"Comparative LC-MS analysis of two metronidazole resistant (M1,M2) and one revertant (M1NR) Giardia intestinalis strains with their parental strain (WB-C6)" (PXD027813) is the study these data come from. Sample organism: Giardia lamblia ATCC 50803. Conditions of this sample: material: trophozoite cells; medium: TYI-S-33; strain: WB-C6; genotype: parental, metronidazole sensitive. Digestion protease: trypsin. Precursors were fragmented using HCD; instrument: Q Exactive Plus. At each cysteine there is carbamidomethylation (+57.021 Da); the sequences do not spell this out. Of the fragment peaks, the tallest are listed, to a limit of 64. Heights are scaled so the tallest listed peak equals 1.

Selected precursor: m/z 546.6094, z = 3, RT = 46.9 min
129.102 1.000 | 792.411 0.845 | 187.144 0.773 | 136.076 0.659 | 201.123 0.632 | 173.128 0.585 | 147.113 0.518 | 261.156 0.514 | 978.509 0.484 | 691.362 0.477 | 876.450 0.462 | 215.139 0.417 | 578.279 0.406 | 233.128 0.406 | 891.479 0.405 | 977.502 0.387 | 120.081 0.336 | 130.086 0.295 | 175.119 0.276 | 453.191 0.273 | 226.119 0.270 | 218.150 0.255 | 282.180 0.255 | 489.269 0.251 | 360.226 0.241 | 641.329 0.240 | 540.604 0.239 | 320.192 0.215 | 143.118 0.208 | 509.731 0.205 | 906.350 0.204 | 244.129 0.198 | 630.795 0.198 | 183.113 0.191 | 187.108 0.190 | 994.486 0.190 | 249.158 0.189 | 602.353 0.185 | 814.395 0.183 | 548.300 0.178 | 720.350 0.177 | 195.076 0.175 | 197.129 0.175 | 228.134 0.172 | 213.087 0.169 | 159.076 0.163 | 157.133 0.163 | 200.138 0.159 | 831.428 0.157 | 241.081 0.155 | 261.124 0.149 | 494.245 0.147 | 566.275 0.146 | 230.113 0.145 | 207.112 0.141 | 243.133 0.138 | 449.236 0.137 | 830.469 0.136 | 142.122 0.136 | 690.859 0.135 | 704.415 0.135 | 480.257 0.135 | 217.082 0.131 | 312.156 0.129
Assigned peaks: 129.10 y_1-18, 147.11 y_1, 261.16 y_2, 130.09 y_1-17, 453.19 b_8-18(2+), 489.27 y_4, 360.23 y_3, 641.33 y_11(2+), 540.60 parent-18(3+), 509.73 b_9-18(2+), 906.35 b_8-17, 244.13 y_2-17, 630.80 b_11-18(2+), 602.35 y_5, 548.30 y_9(2+), 241.08 b_2-17, 566.28 b_10-18(2+), 230.11 a_2, 830.47 y_7, 690.86 y_12(2+)
Best candidate: QEVDAHQDLLEVNK
ID confidence: 99%
Share of listed intensity explained: 30%; Cleavages seen: 9 of 13; Protein match: Uncharacterized protein (GL50803_0086761, A8BIY8); Residues: 133-146; Taxon: Giardia intestinalis; Residues the ladder does not order: Q1-E2, D4-A5, H6-Q7, D8-L9